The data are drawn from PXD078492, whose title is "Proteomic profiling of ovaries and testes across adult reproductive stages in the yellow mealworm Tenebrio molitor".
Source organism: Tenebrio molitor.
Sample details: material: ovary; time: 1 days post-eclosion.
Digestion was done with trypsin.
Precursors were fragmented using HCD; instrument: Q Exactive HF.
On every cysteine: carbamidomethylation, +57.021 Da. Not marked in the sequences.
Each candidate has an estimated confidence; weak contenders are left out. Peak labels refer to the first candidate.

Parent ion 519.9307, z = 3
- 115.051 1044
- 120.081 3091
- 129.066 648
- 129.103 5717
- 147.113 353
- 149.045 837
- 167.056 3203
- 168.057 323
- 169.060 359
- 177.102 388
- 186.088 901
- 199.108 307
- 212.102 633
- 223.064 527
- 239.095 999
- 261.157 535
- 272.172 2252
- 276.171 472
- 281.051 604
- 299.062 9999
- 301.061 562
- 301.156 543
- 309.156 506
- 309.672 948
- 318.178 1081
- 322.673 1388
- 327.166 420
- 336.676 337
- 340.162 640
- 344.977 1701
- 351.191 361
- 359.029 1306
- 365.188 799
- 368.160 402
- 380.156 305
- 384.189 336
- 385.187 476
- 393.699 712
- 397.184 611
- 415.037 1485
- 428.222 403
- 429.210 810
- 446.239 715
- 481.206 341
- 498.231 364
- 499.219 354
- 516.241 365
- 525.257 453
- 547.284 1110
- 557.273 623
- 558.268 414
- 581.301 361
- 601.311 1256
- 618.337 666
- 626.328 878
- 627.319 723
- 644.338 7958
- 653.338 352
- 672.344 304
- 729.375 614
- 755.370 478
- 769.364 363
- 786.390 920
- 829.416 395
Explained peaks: 147.113 (y1), 261.157 (y2), 318.178 (y3), 446.239 (y4), 547.284 (y5), 644.338 (y6), 322.673 (y6(2+)), 829.416 (y8), 115.051 (b2), 601.311 (b6), 301.156 (b6(2+)), 729.375 (b7), 365.188 (b7(2+)), 786.390 (b8), 393.699 (b8(2+)), 129.103 (y1-H2O), 429.210 (y4-NH3), 626.328 (y6-H2O), 755.370 (y7-NH3), 769.364 (b8-NH3), 385.187 (b8-NH3(2+)), 309.156 (QPT-H2O internal), 327.166 (QPT internal), 340.162 (PNQ internal), 384.189 (GQPT internal), 397.184 (PNQG internal), 498.231 (PTQGN internal), 120.081 (immonium F)
Candidate: GGFKPNQGQPTQGNK [0.99]
PTMs: none
Calculated monoisotopic mass: 1556.7696 Da
Share of listed intensity explained: 49%
Bond coverage: 10 of 14
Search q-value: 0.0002
Source protein: Lsm14-like N-terminal domain-containing protein (GEV33_009225, A0A8J6HG69)
Protein's organism: Tenebrio molitor
Neutral mass: 1556.770 Da